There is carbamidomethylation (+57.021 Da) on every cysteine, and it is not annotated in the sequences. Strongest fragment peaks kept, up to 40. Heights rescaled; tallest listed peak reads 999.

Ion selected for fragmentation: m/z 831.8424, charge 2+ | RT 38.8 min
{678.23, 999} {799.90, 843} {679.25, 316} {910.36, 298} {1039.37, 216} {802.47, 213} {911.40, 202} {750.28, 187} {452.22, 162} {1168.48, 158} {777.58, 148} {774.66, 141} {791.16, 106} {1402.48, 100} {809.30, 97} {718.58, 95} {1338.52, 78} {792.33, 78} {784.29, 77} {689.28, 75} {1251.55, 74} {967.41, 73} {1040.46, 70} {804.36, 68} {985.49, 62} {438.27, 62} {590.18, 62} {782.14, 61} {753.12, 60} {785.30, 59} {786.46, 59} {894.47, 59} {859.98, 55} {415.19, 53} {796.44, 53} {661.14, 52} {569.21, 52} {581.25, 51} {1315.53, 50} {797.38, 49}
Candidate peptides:
* YPSM[+15.9949]EETMPENYR (confidence 99%)
Formula: C70H103N17O26S2
Calculated monoisotopic mass: 1661.6702 Da
Precursor error: +0.1 ppm
Intensity explained: 54%
Bonds covered: 10 of 12
Protein match: pyruvate, phosphate dikinase (TCDM_00696, V5BBD4)
Measured neutral mass: 1661.670 Da
Stretches of unproven order: N11-R13
What each peak is: y3 (452.22); y4 (581.25); y5 (678.23); y5 13C (679.25); y12++ (750.28); b6 (753.12); y6 (809.30); y7 (910.36); y7 13C (911.40); b8-H2O (967.41); b8 (985.49); y8 (1039.37); y8 13C (1040.46); y9 (1168.48); y10 (1315.53); y11 (1402.48)

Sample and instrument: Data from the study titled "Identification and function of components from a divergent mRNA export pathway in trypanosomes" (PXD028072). Sampled organism(s): Trypanosoma cruzi Dm28c. Sample details: strain: Dm28c; genotype: wild type. The proteins underwent trypsin digestion. The mass spectrometer used for acquisition was LTQ Orbitrap XL ETD. Fragment masses are of low resolution, good to about 0.5 m/z.